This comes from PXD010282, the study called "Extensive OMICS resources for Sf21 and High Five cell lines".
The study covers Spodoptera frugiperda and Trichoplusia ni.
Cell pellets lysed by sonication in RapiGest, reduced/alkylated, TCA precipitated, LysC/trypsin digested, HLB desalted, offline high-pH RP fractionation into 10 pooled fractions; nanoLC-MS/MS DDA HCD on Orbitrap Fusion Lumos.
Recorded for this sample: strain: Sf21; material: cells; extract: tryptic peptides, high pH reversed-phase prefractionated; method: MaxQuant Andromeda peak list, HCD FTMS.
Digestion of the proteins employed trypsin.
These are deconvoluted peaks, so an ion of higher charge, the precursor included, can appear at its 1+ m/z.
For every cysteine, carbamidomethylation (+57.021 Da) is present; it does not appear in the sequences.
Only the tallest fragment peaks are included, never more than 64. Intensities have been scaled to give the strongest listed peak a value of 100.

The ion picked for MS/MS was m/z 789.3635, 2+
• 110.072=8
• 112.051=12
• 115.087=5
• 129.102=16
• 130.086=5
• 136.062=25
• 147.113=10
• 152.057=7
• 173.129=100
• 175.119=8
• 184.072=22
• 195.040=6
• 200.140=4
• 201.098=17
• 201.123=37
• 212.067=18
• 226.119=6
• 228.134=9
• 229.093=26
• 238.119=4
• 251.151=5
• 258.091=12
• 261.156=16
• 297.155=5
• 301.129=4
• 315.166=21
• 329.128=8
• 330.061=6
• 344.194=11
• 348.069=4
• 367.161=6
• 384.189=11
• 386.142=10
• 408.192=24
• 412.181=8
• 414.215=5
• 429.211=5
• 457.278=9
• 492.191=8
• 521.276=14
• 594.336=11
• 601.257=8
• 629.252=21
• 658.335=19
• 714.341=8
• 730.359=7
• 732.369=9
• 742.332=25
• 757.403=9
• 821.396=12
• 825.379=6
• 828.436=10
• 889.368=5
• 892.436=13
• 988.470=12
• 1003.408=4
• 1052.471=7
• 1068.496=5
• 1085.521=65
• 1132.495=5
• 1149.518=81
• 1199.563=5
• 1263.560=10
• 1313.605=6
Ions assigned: imm. H 110.072 | y1-H2O 129.102 | y1-NH3 130.086 | y1 147.113 | a2 173.129 | int. IN-CO 200.140 | int. NN-CO 201.098 | b2 201.123 | int. IN 228.134 | int. NN 229.093 | int. HI 251.151 | int. PC 258.091 | y2 261.156 | b3-H2O 297.155 | int. YH 301.129 | b3 315.166 | int. PCA 329.128 | y3-CH4SO 344.194 | y3 408.192 | b4-NH3 412.181 | int. YHI 414.215 | b4 429.211 | y4-CH4SO 457.278 | int. PCAY 492.191 | y4 521.276 | y5-CH4SO 594.336 | int. PCAYH 629.252 | y5 658.335 | int. PCAYHI 742.332 | y6-CH4SO 757.403 | y6 821.396 | y7-CH4SO 828.436 | y7 892.436 | y8-CH4SO 988.470 | y8 1052.471 | y9-CH4SO 1085.521 | y9-NH3 1132.495 | y9 1149.518 | y10-CH4SO 1199.563 | y10 1263.560 | y11-CH4SO 1313.605
Candidates: {"SINNPCAYHIM[Oxidation]NK": 0.99}
Share of listed intensity explained: 77% | Bonds covered: 11 of 12 | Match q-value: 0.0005 | Observed mass: 1576.712 Da | Specificity: one end was not made by the enzyme